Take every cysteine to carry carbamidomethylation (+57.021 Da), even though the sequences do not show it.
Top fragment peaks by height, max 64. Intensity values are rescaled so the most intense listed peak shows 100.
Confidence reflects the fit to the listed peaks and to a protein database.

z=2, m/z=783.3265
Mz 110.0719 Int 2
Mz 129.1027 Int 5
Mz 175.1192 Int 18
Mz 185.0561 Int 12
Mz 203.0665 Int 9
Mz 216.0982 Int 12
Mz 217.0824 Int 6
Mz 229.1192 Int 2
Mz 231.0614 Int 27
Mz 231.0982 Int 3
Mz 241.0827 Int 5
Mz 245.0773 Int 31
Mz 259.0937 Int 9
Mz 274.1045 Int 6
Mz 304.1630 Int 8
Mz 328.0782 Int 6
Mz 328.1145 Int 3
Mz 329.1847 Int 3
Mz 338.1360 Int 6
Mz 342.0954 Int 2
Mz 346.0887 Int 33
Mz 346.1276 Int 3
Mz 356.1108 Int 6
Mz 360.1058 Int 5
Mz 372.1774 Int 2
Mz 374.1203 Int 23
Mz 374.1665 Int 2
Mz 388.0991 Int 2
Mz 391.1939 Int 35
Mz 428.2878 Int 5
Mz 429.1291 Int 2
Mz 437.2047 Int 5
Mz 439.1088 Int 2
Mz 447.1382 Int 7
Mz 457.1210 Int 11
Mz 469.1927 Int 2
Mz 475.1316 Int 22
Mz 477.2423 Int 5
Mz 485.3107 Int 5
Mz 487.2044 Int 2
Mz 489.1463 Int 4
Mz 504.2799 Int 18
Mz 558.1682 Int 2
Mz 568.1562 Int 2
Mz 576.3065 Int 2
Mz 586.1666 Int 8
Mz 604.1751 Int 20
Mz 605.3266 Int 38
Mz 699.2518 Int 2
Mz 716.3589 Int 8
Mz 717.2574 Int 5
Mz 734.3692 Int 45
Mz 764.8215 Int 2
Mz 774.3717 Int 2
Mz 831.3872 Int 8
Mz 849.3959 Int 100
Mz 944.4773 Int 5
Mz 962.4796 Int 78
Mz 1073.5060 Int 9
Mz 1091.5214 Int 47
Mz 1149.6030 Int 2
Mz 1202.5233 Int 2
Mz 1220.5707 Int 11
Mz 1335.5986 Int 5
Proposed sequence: DDDEELDETLSER
Probability: 99%
PTMs: none; Elemental formula: C61H96N16O32; Theoretical neutral mass: 1564.6377 Da; Error: +0.5 ppm; Protein match: Mitochondrial import receptor subunit TOM22 homolog (TOMM22, Q9NS69); Residues: 35-47; Protein's organism: Homo sapiens; Residues whose order the peaks leave open: none
Assignments: {"y(1)": 175.1192, "y(2)": 304.1630, "y(3)": 391.1939, "y(4)": 504.2799, "y(5)": 605.3266, "y(6)": 734.3692, "y(7)": 849.3959, "y(8)": 962.4796, "y(9)": 1091.5214, "y(10)": 1220.5707, "y(11)": 1335.5986, "b(2)": 231.0614, "b(3)": 346.0887, "b(4)": 475.1316, "b(5)": 604.1751, "b(6)": 717.2574, "y(3)-NH3": 374.1665, "y(6)-H2O": 716.3589, "y(7)-H2O": 831.3872, "y(8)-H2O": 944.4773, "y(9)-H2O": 1073.5060, "b(3)-H2O": 328.0782, "b(4)-H2O": 457.1210, "b(5)-H2O": 586.1666, "b(6)-H2O": 699.2518, "a(2)": 203.0665, "a(4)": 447.1382, "int SE": 217.0824, "int LD": 229.1192, "int ET": 231.0982, "int EE-H2O": 241.0827, "int DE": 245.0773, "int EE": 259.0937, "int DET-H2O": 328.1145, "int DDE-H2O": 342.0954, "int DET": 346.1276, "int DEE-H2O": 356.1108, "int DDE": 360.1058, "int EEL": 372.1774, "int DEE": 374.1203, "int DEEL": 487.2044, "int DDEE": 489.1463}

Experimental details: The sample analysed here came from Homo sapiens. Acquired with HCD fragmentation.